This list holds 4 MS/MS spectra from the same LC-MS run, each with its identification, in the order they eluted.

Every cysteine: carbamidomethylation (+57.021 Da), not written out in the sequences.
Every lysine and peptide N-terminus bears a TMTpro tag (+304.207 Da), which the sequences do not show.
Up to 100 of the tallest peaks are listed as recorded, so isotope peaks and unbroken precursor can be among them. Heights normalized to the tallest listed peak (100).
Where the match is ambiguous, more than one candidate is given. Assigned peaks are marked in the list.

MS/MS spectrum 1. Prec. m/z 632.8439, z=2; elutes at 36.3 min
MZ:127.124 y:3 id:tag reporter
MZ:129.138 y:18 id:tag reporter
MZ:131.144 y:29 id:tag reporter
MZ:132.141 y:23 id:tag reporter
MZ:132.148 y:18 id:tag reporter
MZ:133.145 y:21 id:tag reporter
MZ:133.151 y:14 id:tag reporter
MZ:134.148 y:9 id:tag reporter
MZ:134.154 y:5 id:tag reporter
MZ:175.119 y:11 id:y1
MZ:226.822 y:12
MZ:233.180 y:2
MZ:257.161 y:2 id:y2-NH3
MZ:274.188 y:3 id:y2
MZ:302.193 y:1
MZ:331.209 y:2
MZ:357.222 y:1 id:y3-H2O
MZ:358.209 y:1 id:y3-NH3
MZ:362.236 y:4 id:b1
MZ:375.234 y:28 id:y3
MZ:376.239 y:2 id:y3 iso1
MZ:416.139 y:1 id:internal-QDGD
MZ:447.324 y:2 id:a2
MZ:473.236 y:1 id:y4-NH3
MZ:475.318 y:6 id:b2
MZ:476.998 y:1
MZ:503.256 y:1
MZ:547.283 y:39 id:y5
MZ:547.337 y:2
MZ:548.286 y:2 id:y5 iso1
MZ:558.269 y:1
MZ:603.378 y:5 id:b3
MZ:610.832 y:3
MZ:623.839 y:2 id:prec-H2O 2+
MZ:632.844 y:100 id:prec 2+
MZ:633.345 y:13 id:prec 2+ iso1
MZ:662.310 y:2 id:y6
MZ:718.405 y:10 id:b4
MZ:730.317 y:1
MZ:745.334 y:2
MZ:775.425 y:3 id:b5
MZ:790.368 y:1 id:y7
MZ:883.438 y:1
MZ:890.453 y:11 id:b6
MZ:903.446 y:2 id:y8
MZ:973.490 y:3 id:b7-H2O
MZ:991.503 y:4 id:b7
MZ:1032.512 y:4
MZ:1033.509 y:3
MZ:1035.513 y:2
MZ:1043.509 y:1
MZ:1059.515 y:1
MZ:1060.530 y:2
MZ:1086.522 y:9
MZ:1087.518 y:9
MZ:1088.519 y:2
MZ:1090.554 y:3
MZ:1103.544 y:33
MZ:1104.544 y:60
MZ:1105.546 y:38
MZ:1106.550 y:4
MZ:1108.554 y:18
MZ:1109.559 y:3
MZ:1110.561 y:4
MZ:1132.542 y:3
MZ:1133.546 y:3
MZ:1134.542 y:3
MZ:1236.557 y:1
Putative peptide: GIQDGDTVR
How sure: confident

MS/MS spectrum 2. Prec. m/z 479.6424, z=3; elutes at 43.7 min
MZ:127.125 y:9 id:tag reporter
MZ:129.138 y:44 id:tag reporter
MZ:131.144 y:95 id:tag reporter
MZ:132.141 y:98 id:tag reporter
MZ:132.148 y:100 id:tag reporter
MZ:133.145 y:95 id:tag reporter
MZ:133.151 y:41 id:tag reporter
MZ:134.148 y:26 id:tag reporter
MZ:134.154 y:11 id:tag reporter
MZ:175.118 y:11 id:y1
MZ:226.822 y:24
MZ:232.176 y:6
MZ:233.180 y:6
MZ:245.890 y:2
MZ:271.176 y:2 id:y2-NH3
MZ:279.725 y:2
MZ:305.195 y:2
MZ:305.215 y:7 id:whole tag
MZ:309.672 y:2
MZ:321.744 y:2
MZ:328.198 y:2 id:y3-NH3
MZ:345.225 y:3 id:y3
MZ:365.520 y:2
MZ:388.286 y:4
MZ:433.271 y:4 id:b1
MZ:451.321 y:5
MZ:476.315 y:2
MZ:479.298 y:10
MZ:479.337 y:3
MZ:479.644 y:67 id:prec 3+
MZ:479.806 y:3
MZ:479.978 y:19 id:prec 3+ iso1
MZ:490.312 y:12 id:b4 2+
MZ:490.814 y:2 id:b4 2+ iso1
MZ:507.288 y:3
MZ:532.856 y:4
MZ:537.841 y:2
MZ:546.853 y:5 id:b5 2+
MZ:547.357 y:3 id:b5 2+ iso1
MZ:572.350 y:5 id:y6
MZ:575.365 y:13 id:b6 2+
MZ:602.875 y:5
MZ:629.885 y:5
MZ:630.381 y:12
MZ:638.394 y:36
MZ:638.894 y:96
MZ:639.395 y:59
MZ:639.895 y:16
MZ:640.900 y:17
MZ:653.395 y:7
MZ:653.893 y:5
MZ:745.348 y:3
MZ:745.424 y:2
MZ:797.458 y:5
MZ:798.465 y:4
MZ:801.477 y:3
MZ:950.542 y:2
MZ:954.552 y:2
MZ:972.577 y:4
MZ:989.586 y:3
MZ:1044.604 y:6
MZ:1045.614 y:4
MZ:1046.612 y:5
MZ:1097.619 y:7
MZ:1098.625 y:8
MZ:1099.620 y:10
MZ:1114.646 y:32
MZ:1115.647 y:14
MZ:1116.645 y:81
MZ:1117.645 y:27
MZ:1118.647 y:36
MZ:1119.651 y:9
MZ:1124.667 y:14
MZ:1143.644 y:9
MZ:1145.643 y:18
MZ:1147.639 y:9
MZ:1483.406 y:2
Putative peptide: QKGGIGLR
How sure: probable

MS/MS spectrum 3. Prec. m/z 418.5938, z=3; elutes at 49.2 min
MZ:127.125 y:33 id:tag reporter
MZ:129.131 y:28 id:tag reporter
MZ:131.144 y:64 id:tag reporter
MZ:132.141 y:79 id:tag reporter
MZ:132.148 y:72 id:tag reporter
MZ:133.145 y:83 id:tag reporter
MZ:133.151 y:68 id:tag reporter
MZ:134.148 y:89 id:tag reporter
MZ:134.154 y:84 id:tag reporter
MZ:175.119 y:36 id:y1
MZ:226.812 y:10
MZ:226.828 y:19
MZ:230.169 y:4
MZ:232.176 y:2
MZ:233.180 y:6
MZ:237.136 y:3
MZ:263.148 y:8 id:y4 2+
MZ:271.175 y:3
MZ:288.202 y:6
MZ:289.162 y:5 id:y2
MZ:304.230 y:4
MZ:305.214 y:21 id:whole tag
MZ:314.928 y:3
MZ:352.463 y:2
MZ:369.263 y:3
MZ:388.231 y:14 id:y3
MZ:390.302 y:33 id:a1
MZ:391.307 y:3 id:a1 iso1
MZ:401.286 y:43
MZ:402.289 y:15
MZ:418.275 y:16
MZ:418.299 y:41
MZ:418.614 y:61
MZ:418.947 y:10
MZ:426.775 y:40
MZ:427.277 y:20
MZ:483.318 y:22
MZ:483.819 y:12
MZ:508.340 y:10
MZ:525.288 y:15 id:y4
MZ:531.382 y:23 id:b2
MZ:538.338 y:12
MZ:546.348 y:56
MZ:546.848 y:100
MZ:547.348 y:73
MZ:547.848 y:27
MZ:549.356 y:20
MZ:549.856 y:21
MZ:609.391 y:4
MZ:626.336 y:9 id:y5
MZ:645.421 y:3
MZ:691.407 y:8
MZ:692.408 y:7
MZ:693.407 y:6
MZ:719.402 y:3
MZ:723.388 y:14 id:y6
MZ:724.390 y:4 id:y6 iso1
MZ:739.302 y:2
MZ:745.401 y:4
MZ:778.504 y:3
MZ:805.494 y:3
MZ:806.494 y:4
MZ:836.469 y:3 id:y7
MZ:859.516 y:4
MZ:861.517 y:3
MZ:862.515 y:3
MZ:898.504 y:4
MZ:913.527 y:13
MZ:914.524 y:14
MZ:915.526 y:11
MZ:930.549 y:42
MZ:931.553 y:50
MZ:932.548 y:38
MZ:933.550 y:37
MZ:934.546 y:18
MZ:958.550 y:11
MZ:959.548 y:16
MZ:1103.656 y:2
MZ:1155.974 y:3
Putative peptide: LLPTHVNR
How sure: confident

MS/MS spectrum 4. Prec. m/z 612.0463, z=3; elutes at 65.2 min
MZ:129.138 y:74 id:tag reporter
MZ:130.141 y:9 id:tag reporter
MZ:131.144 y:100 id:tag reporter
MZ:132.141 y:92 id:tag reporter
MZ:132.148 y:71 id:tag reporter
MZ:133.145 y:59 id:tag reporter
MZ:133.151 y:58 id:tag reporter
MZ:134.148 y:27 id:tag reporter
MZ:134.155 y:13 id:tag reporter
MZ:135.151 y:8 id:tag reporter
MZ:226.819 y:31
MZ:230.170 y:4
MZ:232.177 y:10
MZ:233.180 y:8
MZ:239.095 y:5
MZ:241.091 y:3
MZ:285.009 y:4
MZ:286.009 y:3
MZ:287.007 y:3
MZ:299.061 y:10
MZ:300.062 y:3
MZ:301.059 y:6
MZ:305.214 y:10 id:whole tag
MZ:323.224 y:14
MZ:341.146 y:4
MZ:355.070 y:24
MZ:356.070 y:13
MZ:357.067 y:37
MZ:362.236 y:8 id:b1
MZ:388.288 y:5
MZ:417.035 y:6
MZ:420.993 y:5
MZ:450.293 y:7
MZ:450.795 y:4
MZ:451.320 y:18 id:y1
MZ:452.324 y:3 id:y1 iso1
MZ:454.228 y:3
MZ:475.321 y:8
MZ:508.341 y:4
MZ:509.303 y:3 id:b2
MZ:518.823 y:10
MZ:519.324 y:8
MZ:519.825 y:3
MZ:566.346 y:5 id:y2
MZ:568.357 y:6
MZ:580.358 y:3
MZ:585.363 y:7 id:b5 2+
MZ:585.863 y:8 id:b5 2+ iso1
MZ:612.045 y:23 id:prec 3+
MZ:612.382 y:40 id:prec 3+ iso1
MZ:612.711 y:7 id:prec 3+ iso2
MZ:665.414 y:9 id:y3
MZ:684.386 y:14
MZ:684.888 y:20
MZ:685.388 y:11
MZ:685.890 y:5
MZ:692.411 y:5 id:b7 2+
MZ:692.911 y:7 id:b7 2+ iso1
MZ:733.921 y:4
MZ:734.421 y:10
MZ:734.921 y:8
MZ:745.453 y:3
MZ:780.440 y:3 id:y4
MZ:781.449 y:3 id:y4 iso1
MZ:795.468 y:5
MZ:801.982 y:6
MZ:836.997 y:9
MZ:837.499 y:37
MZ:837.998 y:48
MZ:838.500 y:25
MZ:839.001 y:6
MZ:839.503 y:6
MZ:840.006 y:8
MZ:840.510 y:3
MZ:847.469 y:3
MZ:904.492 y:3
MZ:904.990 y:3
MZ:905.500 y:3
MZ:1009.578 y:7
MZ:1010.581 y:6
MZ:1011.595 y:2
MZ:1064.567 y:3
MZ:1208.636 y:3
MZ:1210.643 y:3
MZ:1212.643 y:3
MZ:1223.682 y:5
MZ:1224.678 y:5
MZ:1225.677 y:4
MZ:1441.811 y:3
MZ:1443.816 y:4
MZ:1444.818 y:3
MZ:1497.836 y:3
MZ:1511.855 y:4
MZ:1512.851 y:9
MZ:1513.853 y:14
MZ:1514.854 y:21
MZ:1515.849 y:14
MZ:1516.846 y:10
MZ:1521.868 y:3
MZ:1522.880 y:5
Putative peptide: GFKLDVDK
How sure: probable

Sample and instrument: Digestion was done with trypsin. Instrument = Orbitrap Fusion Lumos.